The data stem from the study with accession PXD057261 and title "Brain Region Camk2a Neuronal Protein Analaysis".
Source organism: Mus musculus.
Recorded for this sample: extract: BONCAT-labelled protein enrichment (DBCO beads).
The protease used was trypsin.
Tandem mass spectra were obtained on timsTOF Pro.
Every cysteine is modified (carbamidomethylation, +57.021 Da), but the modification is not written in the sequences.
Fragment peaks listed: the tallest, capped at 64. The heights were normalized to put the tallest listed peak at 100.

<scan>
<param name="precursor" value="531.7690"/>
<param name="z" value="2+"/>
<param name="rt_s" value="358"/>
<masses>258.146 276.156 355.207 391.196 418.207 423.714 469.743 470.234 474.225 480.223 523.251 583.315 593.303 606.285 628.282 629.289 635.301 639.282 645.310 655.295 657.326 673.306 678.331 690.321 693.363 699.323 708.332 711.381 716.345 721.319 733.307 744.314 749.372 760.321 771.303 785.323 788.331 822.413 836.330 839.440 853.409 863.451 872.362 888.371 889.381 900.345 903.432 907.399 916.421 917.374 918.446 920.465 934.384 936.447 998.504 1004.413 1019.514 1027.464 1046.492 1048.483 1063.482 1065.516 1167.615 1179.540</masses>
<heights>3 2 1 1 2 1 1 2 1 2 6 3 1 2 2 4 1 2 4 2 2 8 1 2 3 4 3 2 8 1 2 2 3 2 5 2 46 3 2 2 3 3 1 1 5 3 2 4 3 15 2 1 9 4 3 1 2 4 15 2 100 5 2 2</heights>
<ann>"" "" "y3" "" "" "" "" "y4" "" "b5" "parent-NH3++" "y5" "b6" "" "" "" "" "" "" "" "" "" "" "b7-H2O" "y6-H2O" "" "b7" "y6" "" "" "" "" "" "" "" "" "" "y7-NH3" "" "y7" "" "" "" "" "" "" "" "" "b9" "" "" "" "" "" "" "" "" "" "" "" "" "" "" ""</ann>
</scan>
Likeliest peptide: GS(-h2o)PQQIDHAK
Posterior probability: 40%
Also possible: other (60%)
Measured neutral mass: 1061.523 Da